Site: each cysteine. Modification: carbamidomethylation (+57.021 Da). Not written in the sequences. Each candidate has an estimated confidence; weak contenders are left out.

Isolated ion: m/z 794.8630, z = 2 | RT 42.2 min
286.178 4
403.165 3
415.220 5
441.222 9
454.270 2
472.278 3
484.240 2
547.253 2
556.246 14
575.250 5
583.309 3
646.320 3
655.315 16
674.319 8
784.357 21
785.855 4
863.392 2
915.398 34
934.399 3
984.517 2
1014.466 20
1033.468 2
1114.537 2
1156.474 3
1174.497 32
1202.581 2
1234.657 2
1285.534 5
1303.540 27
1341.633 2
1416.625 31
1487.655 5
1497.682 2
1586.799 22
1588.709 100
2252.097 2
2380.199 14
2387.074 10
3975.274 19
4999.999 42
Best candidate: TALECVMEVDHER [secure]
Modifications: only the fixed ones
Precursor error: +5.9 ppm
Cleavages seen: 10 of 12
Stretches of unproven order: H11-R13
Peak annotations: {"1588.709": "parent", "915.398": "y7", "1174.497": "y9", "1416.625": "y11", "1303.540": "y10", "784.357": "y6", "1014.466": "y8", "655.315": "y5", "556.246": "y4", "441.222": "y3", "674.319": "b6", "575.250": "b5", "415.220": "b4", "1487.655": "y12", "785.855": "parent-18^2", "286.178": "b3", "403.165": "internal LEC", "934.399": "b8", "646.320": "a6", "547.253": "a5", "1033.468": "b9"}

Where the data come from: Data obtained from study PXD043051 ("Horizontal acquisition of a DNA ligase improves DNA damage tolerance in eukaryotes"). The sample comes from Adineta vaga. Sample details: material: whole animal soluble protein extract. The protease here was trypsin. The mass spectrometer used for acquisition was timsTOF Pro.